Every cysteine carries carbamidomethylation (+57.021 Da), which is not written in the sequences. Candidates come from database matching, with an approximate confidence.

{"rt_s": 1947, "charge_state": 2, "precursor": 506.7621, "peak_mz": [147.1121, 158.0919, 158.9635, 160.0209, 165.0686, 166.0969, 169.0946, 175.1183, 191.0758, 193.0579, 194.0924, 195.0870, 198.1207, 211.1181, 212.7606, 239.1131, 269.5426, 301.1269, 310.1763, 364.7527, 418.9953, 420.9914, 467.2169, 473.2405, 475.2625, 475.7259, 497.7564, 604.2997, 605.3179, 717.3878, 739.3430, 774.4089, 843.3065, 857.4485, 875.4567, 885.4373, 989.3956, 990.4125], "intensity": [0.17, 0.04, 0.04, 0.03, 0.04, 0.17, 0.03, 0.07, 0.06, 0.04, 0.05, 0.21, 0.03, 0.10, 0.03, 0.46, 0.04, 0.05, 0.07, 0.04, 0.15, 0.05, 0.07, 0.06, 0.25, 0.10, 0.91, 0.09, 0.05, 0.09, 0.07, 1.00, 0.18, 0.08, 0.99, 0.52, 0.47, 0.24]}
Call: HTGLETQAR
Posterior probability: 0.99
Molecular formula: C41H69N15O15 | Precursor mass error: -0.1 ppm | Backbone bonds with an ion: 6 of 8 | Protein match: Fe(3+) dicitrate transport protein FecA (fecA, P13036) | Residues: 616-624 | Species: Escherichia coli | Stretches of unproven order: T6-A8
Labelled peaks: 158.09 (y1-NH3), 175.12 (y1), 211.12 (a2), 239.11 (b2), 475.26 (y4), 497.76 (parent-H2O++), 604.30 (y5), 717.39 (y6), 774.41 (y7), 857.45 (y8-H2O), 875.46 (y8)

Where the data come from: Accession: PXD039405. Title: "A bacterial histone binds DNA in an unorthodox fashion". Sample conditions: organism: Bdellovibrio bacteriovorus; material: cells; extract: whole cell extract; method: Q Exactive, HCD, 120 min gradient. Proteins were digested with trypsin. Fragmentation: HCD.